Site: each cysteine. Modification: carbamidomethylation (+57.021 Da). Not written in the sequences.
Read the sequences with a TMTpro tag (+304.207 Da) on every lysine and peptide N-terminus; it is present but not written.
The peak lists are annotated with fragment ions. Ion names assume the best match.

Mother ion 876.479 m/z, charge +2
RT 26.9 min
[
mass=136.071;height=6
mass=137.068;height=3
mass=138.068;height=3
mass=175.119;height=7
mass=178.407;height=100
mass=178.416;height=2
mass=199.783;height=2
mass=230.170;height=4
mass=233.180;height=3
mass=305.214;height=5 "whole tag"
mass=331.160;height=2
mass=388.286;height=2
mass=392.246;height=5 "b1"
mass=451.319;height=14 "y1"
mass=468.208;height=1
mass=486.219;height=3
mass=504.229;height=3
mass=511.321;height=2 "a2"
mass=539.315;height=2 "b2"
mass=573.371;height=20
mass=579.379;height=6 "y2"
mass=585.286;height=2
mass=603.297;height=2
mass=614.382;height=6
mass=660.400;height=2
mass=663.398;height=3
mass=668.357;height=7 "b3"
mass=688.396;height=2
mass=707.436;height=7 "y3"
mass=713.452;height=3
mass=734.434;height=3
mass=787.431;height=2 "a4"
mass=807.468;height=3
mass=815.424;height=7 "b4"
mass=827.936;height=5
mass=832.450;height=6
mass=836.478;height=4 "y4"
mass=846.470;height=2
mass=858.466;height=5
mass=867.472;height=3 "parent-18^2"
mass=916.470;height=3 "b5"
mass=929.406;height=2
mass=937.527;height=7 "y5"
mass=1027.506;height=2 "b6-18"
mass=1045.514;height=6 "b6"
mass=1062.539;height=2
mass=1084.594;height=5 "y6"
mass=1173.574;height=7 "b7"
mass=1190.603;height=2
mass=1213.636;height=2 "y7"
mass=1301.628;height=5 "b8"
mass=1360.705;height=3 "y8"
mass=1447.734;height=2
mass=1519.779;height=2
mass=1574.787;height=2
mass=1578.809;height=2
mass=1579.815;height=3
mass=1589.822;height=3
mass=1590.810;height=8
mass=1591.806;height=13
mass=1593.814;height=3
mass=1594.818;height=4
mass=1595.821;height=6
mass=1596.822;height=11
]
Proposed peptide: SFEFTEQQK
Match confidence: almost certain
PTMs: only the fixed ones | Calculated monoisotopic mass: 1750.9387 Da | Matched intensity: 28% | Backbone bonds with an ion: 8 of 8 | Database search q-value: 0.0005 | Neutral mass: 1750.943 Da | Specificity: one end was not made by the enzyme | Order not shown by the fragments: none

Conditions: Sample origin: Homo sapiens. The proteins had been digested by trypsin. Which instrument and fragmentation? Orbitrap Fusion Lumos and HCD.